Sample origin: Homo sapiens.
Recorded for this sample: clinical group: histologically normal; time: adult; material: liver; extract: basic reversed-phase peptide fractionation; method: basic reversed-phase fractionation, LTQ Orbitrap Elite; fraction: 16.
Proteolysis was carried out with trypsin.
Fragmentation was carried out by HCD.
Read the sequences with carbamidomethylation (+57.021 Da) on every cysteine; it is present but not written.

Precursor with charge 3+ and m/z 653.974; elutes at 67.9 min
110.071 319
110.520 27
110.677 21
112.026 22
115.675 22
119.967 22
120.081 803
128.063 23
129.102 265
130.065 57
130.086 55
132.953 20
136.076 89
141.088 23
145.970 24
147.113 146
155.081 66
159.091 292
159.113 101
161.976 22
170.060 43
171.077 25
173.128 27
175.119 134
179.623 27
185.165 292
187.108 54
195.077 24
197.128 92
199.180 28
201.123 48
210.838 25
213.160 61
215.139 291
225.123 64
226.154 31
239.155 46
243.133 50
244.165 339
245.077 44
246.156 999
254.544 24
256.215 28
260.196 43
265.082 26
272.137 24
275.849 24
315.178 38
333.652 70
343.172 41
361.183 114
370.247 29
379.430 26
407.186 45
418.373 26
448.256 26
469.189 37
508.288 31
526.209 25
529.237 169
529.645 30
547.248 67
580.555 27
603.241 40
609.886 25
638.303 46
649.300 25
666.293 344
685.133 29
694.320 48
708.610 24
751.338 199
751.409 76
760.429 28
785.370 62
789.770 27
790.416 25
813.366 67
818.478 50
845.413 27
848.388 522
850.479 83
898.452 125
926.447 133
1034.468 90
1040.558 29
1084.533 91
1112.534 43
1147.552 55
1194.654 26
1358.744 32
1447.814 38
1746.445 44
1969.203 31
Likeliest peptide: RDEAGHFLWPGFGEN(+0.98)AR (0.99)
PTMs: deamidation on N15; Calculated mass: 1958.9024 Da; Explained intensity: 59%; Backbone bonds with an ion: 12 of 16; Protein match: Phosphoenolpyruvate carboxykinase [GTP], mitochondrial (PCK2, Q16822); Measured neutral mass: 1958.900 Da; Order taken from the database: R1-D2, E3-G5, G13-E14
Interpreted peaks: 246.156 = y(2) | 120.081 = imm. F | 848.388 = y(8) | 666.293 = b(6) | 110.071 = imm. H | 159.091 = imm. W | 751.338 = y(7) | 529.237 = b(5) | 175.119 = y(1) | 926.447 = b(8) | 898.452 = a(8) | 361.183 = y(3) | 1084.533 = a(9) | 1034.468 = y(9) | 333.652 = b(6)^2 | 547.248 = y(5) | 813.366 = b(7) | 155.081 = internal PG | 785.370 = a(7) | 1147.552 = y(10) | 694.320 = y(6) | 638.303 = a(6) | 407.186 = b(7)^2 | 245.077 = internal DE | 1112.534 = b(9) | 343.172 = y(3)-H2O | 603.241 = internal PGFGEN(+0.98) | 272.137 = b(2)